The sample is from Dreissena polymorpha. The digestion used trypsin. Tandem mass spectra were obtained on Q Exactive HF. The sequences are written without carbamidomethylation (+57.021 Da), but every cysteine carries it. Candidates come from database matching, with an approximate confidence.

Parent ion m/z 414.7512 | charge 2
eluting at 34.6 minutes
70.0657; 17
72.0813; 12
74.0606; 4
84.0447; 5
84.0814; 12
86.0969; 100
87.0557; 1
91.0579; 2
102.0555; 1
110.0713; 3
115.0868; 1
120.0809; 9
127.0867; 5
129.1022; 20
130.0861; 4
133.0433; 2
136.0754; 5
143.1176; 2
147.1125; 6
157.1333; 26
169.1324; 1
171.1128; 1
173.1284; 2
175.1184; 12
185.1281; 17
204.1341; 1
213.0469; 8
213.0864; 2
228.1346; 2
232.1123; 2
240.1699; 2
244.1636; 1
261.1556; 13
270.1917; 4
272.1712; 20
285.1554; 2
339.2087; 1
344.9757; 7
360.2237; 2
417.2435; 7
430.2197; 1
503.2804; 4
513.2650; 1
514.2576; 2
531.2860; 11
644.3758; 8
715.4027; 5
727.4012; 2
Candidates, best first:
#1 LALNGVGGK - 99%
Modifications: none; Backbone bonds with an ion: 8 of 8; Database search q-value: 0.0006; From protein: Enoyl-[acyl-carrier-protein] reductase, mitochondrial (DPMN_128372, A0A9D4H3S2); Protein positions: 255-263
Peak labels: imm. L/I (86.0969); a2 (157.1333); y1-H2O (129.1022); b2 (185.1281); y3 (261.1556); imm. K-NH3 (84.0814); imm. V (72.0813); y6 (531.2860); y7 (644.3758); y5 (417.2435); y1 (147.1125); y8 (715.4027); y1-NH3 (130.0861); y4 (360.2237); y6-NH3 (514.2576); int LNG (285.1554); int LN (228.1346); imm. N (87.0557); y2 (204.1341)